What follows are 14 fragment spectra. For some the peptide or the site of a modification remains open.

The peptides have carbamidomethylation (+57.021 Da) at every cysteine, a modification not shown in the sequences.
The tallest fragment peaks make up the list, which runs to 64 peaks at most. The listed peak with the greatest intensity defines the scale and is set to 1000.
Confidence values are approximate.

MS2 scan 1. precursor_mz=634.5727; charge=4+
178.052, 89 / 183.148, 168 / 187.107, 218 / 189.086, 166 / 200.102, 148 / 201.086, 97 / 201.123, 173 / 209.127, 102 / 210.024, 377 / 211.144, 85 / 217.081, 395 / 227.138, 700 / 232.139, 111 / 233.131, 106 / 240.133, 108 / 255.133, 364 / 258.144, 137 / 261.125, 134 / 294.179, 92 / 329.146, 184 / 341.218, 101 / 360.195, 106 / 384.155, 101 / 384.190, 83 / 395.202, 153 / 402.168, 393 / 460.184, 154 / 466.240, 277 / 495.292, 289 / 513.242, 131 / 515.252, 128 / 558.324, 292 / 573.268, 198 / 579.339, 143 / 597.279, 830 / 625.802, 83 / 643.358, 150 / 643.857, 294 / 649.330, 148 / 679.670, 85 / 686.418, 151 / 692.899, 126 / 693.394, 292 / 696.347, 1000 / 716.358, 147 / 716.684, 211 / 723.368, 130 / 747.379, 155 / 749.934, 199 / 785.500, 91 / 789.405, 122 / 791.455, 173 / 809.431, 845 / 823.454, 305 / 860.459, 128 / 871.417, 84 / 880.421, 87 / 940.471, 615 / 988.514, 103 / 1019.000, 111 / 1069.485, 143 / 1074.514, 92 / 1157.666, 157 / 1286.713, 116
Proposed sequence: GLSIQN(deam)ESKFNLSQQIDHPGPPK (prob. 0.70); alternatively GLSIQNESKFN(deam)LSQQIDHPGPPK (prob. 0.10)
The doubt is over which residue is modified.
Measured neutral mass: 2534.262 Da
Labelled peaks (best match): 341.22 -> y3; 495.29 -> y5; 747.38 -> y7; 860.46 -> y8; 988.51 -> y9; 789.41 -> y14(2+); 1019.00 -> y18(2+); 679.67 -> y18(3+); 258.14 -> b3; 227.14 -> y2-NH3; 1074.51 -> y19-NH3(2+); 240.13 -> b3-H2O; 597.28 -> b6-NH3; 940.47 -> b9-H2O

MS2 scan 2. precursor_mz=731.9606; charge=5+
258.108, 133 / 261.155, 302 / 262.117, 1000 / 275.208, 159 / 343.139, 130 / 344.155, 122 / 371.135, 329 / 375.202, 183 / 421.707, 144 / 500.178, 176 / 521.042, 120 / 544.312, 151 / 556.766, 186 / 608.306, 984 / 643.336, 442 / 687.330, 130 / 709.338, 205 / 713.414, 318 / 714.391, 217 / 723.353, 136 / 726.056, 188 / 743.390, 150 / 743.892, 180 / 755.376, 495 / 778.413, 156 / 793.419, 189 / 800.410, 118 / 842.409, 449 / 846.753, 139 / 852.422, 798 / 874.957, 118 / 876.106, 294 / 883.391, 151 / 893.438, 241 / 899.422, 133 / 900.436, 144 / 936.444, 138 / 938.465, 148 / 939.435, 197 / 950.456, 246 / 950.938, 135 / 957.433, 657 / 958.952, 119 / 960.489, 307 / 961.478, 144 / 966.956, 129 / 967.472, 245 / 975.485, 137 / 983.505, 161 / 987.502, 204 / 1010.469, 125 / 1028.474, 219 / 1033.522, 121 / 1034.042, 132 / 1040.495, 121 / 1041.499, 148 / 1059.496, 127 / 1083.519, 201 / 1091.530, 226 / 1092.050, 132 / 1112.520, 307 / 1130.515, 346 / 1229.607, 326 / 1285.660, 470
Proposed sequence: FNLSQQIDHPGPPKGASLHSVSAADAADSFSM(ox)LNK via the M+2 peak (prob. 0.90)
Backbone bonds with an ion: 10 of 34; Measured neutral mass: 3654.767 Da (M+2 peak)
Labelled peaks: 261.16 -> y2; 608.31 -> y5; 755.38 -> y6; 842.41 -> y7; 421.71 -> y7(2+); 957.43 -> y8; 1028.47 -> y9; 262.12 -> b2; 375.20 -> b3; 1083.52 -> b9; 852.42 -> b25(3+); 876.11 -> b26(3+); 544.31 -> y5-CH4SO; 778.41 -> y7-CH4SO; 893.44 -> y8-CH4SO; 1010.47 -> y9-H2O; 258.11 -> internal-AAD; 344.16 -> internal-SQQ

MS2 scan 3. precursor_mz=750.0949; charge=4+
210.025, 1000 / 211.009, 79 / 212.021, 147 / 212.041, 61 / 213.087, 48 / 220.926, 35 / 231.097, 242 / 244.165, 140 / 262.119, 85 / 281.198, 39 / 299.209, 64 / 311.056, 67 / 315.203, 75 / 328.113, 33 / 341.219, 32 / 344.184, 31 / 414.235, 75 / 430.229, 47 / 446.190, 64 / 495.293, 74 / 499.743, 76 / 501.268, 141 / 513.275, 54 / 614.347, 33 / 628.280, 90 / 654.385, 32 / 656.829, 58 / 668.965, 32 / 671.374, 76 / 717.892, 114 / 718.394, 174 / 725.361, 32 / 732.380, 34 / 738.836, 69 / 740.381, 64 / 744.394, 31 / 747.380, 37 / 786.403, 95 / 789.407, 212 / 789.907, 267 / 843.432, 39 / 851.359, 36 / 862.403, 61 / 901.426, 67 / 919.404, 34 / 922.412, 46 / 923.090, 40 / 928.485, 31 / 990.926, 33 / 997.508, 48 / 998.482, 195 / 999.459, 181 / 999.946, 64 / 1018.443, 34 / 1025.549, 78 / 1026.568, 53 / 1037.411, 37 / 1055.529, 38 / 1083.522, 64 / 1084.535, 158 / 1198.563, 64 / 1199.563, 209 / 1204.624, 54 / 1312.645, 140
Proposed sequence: TEITCKEVADDSQKNYDPDDGLADAPK via the M+2 peak (prob. 0.80); alternatively TEITCKEVADDSQKN(deam)YDPDDGLADAPK via the M+1 peak (prob. 0.15)
The 1 Da shift has two readings: isotope or deamidation.
Measured neutral mass: 2996.350 Da (M+2 peak)
Labelled peaks (best match): 244.17 -> y2; 315.20 -> y3; 430.23 -> y4; 501.27 -> y5; 614.35 -> y6; 671.37 -> y7; 786.40 -> y8; 901.43 -> y9; 998.48 -> y10; 499.74 -> y10(2+); 922.41 -> y25(3+); 231.10 -> b2; 344.18 -> b3; 862.40 -> b7; 628.28 -> b16(3+); 999.46 -> b17(2+); 213.09 -> b2-H2O; 990.93 -> b17-NH3(2+); 328.11 -> internal-DPD

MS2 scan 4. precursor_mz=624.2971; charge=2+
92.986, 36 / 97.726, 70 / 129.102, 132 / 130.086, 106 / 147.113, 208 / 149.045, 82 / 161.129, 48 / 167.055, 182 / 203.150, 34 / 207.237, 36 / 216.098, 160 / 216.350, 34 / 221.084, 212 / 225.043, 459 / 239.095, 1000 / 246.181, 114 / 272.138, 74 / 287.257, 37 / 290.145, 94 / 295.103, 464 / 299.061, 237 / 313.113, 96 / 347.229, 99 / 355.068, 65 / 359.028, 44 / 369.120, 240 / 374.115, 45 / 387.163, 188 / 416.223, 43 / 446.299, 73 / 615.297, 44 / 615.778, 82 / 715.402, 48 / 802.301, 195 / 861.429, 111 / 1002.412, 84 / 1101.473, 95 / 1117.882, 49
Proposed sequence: RDN(deam)GENDVTVK (prob. 0.99)
Backbone bonds with an ion: 6 of 10; Measured neutral mass: 1246.580 Da
Labelled peaks: 147.11 -> y1; 246.18 -> y2; 347.23 -> y3; 446.30 -> y4; 861.43 -> y8; 272.14 -> b2; 387.16 -> b3; 802.30 -> b7; 1002.41 -> b9; 1101.47 -> b10; 129.10 -> y1-H2O; 130.09 -> y1-NH3; 615.30 -> p-H2O(2+); 615.78 -> p-NH3(2+)

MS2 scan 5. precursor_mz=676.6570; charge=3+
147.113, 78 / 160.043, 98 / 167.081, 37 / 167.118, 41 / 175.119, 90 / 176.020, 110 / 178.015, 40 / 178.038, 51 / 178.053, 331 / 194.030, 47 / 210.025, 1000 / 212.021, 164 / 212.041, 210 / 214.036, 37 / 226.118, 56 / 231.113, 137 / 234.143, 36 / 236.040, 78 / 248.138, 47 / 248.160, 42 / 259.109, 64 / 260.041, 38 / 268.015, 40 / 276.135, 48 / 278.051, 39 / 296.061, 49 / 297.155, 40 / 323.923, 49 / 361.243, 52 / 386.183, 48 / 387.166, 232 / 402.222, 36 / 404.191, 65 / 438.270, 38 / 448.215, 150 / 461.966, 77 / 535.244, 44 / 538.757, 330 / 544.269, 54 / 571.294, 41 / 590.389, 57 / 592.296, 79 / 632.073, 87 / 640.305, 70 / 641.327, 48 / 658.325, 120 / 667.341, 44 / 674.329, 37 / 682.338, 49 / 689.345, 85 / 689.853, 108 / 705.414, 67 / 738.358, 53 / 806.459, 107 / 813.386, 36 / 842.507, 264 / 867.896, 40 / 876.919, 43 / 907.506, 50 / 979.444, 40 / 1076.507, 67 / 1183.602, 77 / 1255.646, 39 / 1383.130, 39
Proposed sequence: QFQMEGGNNNTTDTKLTK via the M+1 peak (prob. 0.99)
Backbone bonds with an ion: 10 of 17; Measured neutral mass: 2026.949 Da (M+1 peak)
Labelled peaks: 147.11 -> y1; 248.16 -> y2; 361.24 -> y3; 590.39 -> y5; 705.41 -> y6; 806.46 -> y7; 907.51 -> y8; 682.34 -> y13(2+); 276.14 -> b2; 404.19 -> b3; 738.36 -> y14-NH3(2+); 867.90 -> y16-NH3(2+); 259.11 -> b2-NH3; 386.18 -> b3-H2O; 387.17 -> b3-NH3; 248.14 -> a2

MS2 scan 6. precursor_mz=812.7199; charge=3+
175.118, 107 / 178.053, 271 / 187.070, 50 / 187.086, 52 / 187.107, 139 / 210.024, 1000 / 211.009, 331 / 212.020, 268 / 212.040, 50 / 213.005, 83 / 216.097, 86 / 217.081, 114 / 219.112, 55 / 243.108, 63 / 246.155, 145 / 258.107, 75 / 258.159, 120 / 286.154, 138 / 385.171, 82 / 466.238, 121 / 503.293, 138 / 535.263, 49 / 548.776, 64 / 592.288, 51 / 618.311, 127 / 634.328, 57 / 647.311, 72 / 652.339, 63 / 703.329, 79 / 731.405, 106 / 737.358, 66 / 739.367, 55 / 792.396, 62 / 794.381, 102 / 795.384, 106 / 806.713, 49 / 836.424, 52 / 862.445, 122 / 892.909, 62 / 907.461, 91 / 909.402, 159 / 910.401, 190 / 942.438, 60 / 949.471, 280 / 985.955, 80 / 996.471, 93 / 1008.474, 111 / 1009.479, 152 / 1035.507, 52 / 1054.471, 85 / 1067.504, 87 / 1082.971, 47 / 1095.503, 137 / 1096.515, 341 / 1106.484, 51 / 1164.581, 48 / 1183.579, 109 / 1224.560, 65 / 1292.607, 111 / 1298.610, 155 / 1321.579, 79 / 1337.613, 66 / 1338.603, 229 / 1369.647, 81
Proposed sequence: GASLHSVSAADAADSFSMLN(deam)KEAR (prob. 0.99)
Backbone bonds with an ion: 18 of 23; Measured neutral mass: 2435.138 Da
Labelled peaks: 175.12 -> y1; 246.16 -> y2; 503.29 -> y4; 618.31 -> y5; 731.41 -> y6; 862.45 -> y7; 949.47 -> y8; 548.78 -> y9(2+); 1183.58 -> y10; 592.29 -> y10(2+); 1298.61 -> y11; 1369.65 -> y12; 892.91 -> y17(2+); 942.44 -> y18(2+); 985.96 -> y19(2+); 1054.47 -> y20(2+); 216.10 -> b3; 466.24 -> b5; 652.34 -> b7; 739.37 -> b8; 996.47 -> b11; 1067.50 -> b12; 535.26 -> b6-H2O; 634.33 -> b7-H2O; 792.40 -> b9-H2O; 806.71 -> p-H2O(3+); 258.11 -> internal-AAD

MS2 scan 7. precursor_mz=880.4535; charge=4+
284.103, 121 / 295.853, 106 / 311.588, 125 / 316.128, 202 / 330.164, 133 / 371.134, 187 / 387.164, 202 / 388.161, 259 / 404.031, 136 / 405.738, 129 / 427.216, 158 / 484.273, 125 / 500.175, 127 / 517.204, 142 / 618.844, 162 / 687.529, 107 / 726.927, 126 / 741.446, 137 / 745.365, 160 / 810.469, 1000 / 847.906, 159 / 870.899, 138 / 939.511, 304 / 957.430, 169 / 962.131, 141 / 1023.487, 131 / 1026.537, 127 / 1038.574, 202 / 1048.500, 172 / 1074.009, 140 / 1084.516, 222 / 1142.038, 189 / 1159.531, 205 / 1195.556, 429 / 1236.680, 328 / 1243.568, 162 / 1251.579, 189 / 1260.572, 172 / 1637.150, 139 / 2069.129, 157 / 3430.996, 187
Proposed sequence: VKLDLTAPKDPNETSNGEDAANPTVEPPQLVEK via the M+2 peak (prob. 0.25); alternatively VKLDLTAPKDPNETSN(deam)GEDAANPTVEPPQLVEK via the M+1 peak (prob. 0.20); alternatively VKLDLTAPKDPN(deam)ETSNGEDAANPTVEPPQLVEK via the M+1 peak (prob. 0.10)
The 1 Da shift has two readings: isotope or deamidation.
Measured neutral mass: 3517.785 Da (M+2 peak)
Labelled peaks (best match): 810.47 -> y7; 405.74 -> y7(2+); 939.51 -> y8; 1038.57 -> y9; 1236.68 -> y11; 618.84 -> y11(2+); 741.45 -> b7; 1048.50 -> b20(2+); 330.16 -> internal-DLT; 427.22 -> internal-PTVE

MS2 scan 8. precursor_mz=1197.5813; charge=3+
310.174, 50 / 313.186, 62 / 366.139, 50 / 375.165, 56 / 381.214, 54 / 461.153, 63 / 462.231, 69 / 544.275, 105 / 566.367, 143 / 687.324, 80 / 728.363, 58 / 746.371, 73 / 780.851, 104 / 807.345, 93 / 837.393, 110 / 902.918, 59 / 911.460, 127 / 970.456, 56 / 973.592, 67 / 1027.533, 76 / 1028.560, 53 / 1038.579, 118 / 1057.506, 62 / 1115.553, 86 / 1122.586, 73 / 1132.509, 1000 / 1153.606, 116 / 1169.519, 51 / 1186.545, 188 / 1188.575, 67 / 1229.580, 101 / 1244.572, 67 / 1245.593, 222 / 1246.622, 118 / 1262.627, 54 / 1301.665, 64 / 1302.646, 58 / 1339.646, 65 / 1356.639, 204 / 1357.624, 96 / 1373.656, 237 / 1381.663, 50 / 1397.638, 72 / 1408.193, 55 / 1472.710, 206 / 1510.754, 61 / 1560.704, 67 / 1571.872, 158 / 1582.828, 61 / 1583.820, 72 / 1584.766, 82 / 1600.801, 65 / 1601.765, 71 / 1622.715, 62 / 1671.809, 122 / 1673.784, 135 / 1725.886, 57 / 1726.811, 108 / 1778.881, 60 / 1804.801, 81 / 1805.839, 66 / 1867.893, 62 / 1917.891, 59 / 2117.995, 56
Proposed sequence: MILGTHTSESEPNYLMLAQVQLPLDDTESEAR via the M+2 peak (prob. 0.90)
Backbone bonds with an ion: 15 of 31; Measured neutral mass: 3589.722 Da (M+2 peak)
Labelled peaks: 462.23 -> y4; 807.35 -> y7; 1132.51 -> y10; 1245.59 -> y11; 1373.66 -> y12; 687.32 -> y12(2+); 1472.71 -> y13; 1600.80 -> y14; 1671.81 -> y15; 970.46 -> b9; 1057.51 -> b10; 1186.55 -> b11; 1397.64 -> b13; 1560.70 -> b14; 780.85 -> b14(2+); 1673.78 -> b15; 837.39 -> b15(2+); 1804.80 -> b16; 902.92 -> b16(2+); 1917.89 -> b17; 1356.64 -> y12-NH3; 728.36 -> y13-NH3(2+); 313.19 -> internal-LAQ; 375.17 -> internal-PNY; 461.15 -> internal-DDTE

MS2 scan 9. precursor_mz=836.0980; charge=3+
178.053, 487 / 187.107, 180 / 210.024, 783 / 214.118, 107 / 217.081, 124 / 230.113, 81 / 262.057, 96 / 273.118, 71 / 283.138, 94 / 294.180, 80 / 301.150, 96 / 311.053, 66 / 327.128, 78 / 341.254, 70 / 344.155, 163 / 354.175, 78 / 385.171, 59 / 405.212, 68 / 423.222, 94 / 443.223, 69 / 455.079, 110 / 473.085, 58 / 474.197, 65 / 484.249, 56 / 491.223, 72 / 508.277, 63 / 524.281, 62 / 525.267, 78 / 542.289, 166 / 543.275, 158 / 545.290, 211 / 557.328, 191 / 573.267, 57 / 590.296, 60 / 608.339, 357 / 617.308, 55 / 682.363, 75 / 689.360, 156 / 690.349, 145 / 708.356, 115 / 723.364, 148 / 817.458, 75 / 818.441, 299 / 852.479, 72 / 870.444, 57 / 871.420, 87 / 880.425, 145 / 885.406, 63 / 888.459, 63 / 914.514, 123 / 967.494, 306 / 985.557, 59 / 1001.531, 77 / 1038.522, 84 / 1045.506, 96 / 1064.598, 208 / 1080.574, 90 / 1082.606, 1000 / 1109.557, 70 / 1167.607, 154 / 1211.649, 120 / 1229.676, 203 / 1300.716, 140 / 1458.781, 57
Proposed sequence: KLVFGSFSGDATQSLN(deam)GLHNGNLK via the M+1 peak (prob. 0.70)
Measured neutral mass: 2505.272 Da (M+1 peak)
Labelled peaks: 682.36 -> y6; 967.49 -> y9; 484.25 -> y9(2+); 1080.57 -> y10; 1167.61 -> y11; 341.25 -> b3; 1038.52 -> b10; 1109.56 -> b11; 690.35 -> y13-NH3(2+)

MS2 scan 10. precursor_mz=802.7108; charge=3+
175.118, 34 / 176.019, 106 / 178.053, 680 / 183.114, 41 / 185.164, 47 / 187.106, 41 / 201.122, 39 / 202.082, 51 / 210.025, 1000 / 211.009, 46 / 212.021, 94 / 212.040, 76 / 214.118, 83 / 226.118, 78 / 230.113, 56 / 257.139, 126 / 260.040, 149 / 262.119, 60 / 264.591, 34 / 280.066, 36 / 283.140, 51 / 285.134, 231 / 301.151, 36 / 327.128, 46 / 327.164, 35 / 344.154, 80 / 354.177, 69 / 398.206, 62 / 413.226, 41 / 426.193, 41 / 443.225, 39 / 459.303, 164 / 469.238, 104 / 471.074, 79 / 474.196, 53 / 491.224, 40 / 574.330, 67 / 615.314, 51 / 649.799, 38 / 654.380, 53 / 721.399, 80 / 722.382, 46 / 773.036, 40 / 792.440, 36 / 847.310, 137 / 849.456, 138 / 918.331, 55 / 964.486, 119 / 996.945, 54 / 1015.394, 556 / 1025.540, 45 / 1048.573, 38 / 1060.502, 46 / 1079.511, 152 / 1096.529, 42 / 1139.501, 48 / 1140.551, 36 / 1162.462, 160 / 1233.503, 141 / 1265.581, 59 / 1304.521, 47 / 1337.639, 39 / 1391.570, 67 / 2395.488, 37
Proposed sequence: HFKPQGGN(deam)GGSAWDDGAFDGVRK via the M+2 peak (prob. 0.85); alternatively HFKPQ(deam)GGNGGSAWDDGAFDGVRK via the M+2 peak (prob. 0.05)
Backbone bonds with an ion: 11 of 22; Measured neutral mass: 2405.111 Da (M+2 peak)
Labelled peaks (best match): 459.30 -> y4; 574.33 -> y5; 721.40 -> y6; 792.44 -> y7; 849.46 -> y8; 964.49 -> y9; 1079.51 -> y10; 1265.58 -> y11; 1060.50 -> y21(2+); 285.13 -> b2; 413.23 -> b3; 491.22 -> b10(2+); 1139.50 -> b12; 257.14 -> a2; 202.08 -> internal-GGS; 283.14 -> internal-PQG

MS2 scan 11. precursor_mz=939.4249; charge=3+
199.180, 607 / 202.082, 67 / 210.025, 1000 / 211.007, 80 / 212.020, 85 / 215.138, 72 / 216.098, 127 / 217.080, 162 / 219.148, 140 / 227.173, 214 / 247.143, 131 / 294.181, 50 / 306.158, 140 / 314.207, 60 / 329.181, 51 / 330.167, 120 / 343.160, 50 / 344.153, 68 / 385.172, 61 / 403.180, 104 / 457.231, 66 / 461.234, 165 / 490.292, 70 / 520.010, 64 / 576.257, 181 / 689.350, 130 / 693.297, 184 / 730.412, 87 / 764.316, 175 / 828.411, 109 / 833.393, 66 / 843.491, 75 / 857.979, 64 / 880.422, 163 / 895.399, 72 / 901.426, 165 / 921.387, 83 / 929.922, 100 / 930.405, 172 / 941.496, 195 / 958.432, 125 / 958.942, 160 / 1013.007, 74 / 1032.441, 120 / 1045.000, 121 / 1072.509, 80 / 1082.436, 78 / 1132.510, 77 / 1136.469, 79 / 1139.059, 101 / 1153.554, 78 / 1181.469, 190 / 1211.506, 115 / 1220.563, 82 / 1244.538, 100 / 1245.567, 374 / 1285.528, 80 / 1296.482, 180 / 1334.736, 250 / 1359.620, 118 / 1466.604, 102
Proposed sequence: SQQIKENIPFYGIDCNDVGTNDMR via the M+2 peak (prob. 0.85)
Backbone bonds with an ion: 9 of 23; Measured neutral mass: 2815.253 Da (M+2 peak)
Labelled peaks: 306.16 -> y2; 693.30 -> y6; 1181.47 -> y10; 1296.48 -> y11; 1466.60 -> y13; 216.10 -> b2; 344.15 -> b3; 828.41 -> b7; 941.50 -> b8; 403.18 -> y3-H2O

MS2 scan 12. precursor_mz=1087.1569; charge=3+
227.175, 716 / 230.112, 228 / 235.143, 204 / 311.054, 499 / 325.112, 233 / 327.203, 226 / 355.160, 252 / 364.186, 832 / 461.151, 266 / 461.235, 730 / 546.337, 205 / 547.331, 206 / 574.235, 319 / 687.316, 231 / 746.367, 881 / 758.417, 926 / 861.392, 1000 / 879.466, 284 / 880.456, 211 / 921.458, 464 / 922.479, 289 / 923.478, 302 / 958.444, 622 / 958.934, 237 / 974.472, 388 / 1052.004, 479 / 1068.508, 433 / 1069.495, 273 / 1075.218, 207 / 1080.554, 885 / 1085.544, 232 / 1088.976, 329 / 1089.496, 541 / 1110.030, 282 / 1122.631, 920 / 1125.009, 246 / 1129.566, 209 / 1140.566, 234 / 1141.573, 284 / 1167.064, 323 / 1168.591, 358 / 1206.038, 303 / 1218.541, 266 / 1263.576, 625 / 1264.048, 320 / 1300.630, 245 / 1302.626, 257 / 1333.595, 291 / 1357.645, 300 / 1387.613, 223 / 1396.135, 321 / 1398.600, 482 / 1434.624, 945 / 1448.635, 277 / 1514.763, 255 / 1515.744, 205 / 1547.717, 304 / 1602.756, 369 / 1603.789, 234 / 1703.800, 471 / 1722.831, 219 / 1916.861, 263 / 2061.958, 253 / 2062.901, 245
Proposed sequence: SIYVGNVDYACTPEEVQQHFQSCGTVNR via the M+1 peak (prob. 0.55); alternatively SIYVGN(deam)VDYACTPEEVQQHFQSCGTVNR (prob. 0.10)
Measured neutral mass: 3258.449 Da (M+1 peak)
Labelled peaks (best match): 1068.51 -> y9; 1333.60 -> y11; 958.44 -> y16(2+); 1088.98 -> y18(2+); 1206.04 -> y20(2+); 1398.60 -> y24(2+); 364.19 -> b3

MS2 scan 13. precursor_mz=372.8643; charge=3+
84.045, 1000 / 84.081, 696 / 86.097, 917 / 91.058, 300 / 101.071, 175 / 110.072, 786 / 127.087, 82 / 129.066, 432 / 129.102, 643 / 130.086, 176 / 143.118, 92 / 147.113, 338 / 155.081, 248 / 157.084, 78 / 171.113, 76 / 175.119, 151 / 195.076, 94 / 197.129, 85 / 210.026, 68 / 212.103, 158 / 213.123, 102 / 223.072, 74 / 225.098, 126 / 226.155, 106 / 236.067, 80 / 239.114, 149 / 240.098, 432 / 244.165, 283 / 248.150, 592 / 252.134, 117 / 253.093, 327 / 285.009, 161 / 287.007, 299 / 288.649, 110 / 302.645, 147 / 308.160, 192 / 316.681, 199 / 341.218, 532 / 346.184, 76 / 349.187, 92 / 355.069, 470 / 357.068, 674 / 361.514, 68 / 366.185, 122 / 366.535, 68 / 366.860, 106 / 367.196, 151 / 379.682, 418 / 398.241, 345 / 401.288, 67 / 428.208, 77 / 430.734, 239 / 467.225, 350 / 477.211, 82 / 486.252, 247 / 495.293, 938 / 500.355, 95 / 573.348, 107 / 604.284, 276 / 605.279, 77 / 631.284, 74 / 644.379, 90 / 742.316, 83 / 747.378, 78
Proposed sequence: QQIDHPGPPK (prob. 0.99)
Backbone bonds with an ion: 8 of 9; Measured neutral mass: 1115.571 Da
Labelled peaks: 147.11 -> y1; 244.17 -> y2; 341.22 -> y3; 171.11 -> y3(2+); 398.24 -> y4; 495.29 -> y5; 248.15 -> y5(2+); 316.68 -> y6(2+); 747.38 -> y7; 430.73 -> y8(2+); 129.10 -> y1-H2O; 130.09 -> y1-NH3; 226.16 -> y2-H2O; 486.25 -> y9-NH3(2+); 239.11 -> b2-H2O; 240.10 -> b2-NH3; 467.23 -> b4-H2O; 604.28 -> b5-H2O; 302.65 -> b5-H2O(2+); 379.68 -> b7-H2O(2+); 428.21 -> b8-H2O(2+); 101.07 -> a1; 366.86 -> p-H2O(3+); 127.09 -> internal-PG-CO; 155.08 -> internal-PG; 225.10 -> internal-DH-CO; 252.13 -> internal-PGP; 253.09 -> internal-DH; 349.19 -> internal-PGPP; 84.05 -> Imm-Q-NH3; 84.08 -> Imm-K-NH3; 86.10 -> Imm-L/I; 110.07 -> Imm-H

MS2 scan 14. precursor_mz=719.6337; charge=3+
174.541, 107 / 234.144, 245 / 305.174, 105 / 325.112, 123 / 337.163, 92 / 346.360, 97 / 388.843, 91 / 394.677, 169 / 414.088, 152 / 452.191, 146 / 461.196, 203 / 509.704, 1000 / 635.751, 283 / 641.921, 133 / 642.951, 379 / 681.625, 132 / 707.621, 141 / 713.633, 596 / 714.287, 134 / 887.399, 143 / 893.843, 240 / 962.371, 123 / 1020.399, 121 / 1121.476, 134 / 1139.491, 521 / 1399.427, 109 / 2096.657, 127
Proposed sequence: DDDRGMGRN(deam)HDQAMGEHSK (prob. 0.75)
Measured neutral mass: 2155.879 Da
Labelled peaks: 234.14 -> y2; 887.40 -> y8; 1139.49 -> y10; 642.95 -> y17(3+); 452.19 -> b8(2+); 509.70 -> b9(2+); 635.75 -> b11(2+); 893.84 -> b16(2+); 962.37 -> b17(2+); 1121.48 -> y10-H2O; 713.63 -> p-H2O(3+)

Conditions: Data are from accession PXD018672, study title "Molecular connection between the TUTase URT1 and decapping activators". Species sampled: Arabidopsis thaliana. Arabidopsis plants expressing tagged URT1 or a mutant form (m1URT1) were used for immunoprecipitation with formaldehyde crosslinking, followed by LC-MS/MS to find URT1 interacting proteins. Tagged-URT1 pull-downs were compared with control pull-downs from Col-0 or GFP-only plants. Protease: trypsin.